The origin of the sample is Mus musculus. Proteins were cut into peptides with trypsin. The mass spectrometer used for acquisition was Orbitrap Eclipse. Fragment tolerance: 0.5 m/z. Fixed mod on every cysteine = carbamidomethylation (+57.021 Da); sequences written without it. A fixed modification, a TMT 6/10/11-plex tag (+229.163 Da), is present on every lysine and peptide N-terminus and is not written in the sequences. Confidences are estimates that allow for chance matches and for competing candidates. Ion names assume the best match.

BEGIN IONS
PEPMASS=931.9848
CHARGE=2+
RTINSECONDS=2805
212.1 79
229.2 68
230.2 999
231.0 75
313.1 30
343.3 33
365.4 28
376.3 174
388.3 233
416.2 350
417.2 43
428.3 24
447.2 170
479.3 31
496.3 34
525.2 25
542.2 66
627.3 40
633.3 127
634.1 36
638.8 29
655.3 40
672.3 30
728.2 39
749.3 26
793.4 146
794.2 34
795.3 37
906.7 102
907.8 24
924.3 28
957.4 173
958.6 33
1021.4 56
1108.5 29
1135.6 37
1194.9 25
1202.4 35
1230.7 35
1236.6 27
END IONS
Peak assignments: 376.3 -> y1; 388.3 -> a1; 416.2 -> b1; 417.2 -> b1 iso1; 447.2 -> y2; 627.3 -> b3; 633.3 -> y3; 634.1 -> y3 iso1; 728.2 -> b4; 793.4 -> y4; 906.7 -> y5; 907.8 -> y5 iso1; 957.4 -> b6; 958.6 -> b6 iso1; 1021.4 -> y6; 1135.6 -> y7; 1230.7 -> b8; 1236.6 -> y8
Match: WPNTNDICWAK
How sure: very high, 99%
Modified residues: only the fixed ones | Precursor mass error: -0.0 ppm | Matched intensity: 51% | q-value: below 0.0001